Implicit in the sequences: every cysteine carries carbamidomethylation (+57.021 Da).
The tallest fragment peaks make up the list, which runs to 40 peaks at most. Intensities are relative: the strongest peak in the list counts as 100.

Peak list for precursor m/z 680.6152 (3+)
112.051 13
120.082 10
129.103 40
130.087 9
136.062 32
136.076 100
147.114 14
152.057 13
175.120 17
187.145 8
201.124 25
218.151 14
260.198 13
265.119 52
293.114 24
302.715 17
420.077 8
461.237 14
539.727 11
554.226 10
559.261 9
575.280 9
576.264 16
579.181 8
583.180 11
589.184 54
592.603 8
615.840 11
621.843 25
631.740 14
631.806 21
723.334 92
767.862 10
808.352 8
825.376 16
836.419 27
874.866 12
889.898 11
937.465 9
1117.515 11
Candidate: YEDNKGS(ph)NDTIFDNEAK [very high, 98%]
Elemental formula: C82H123N22O37P
Theoretical neutral mass: 2038.8157 Da
Bond coverage: 8 of 16
Protein match: Cytoplasmic phosphatidylinositol transfer protein 1 (PITPNC1, Q9UKF7)
Position in protein: 113-129
Protein's organism: Homo sapiens
Assignments:
| m/z | ion |
|---|---|
| 120.082 | Imm-F |
| 129.103 | y1-H2O |
| 130.087 | y1-NH3 |
| 136.076 | Imm-Y |
| 147.114 | y1 |
| 201.124 | y2-NH3 |
| 218.151 | y2 |
| 265.119 | a2 |
| 293.114 | b2 |
| 461.237 | y4 |
| 576.264 | y5 |
| 723.334 | y6 |
| 767.862 | y14-H3PO4²⁺ |
| 825.376 | y15-H3PO4²⁺ |
| 836.419 | y7 |
| 889.898 | y16-H3PO4²⁺ |
| 937.465 | y8 |

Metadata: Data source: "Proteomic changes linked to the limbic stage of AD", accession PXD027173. The sample was taken from Homo sapiens. Experimental condition: material: brain tissue, perirhinal cortex; clinical group: Alzheimer's disease (Braak stage III-IV); extract: Fe(III)-IMAC phosphopeptide enrichment. The digest was prepared with trypsin. Instrument and fragmentation method: Q Exactive HF, HCD.